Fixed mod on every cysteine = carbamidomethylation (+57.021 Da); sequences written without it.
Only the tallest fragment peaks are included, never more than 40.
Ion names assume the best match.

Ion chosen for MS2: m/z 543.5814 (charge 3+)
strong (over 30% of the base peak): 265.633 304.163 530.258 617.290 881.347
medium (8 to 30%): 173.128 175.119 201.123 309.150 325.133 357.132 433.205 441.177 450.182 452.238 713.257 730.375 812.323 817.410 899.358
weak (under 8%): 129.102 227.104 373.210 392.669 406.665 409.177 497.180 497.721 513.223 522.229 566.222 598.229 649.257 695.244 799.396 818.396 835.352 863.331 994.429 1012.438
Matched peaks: 175.119 -> y1+; 304.163 -> y2+; 433.205 -> y3+; 530.258 -> y4+; 265.633 -> y4++; 617.290 -> y5+; 309.150 -> y5++; 730.375 -> y6+; 817.410 -> y7+; 497.180 -> b4+; 598.229 -> b5+; 713.257 -> b6+; 357.132 -> b6++; 812.323 -> b7+; 406.665 -> b7++; 899.358 -> b8+; 450.182 -> b8++; 1012.438 -> b9+; 799.396 -> y7-H2O+; 649.257 -> b6-CH4SO+; 695.244 -> b6-H2O+; 881.347 -> b8-H2O+; 441.177 -> b8-H2O++; 994.429 -> b9-H2O+; 497.721 -> b9-H2O++; 173.128 -> SL-CO internal; 201.123 -> SL internal; 227.104 -> PE internal; 566.222 -> PDHTD internal
Suggested sequence: M(+15.99)PDHTDVSLSPEER
Estimated confidence: 99%
PTMs: oxidation on M1
Cleavages seen: 10 of 13
Source protein: AMSH-like protease (STAMBPL1, Q96FJ0)
Neutral mass: 1627.722 Da
Order not fixed by the main ion series: M1-H4

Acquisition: Sample species: Homo sapiens. Fragmentation was carried out by HCD.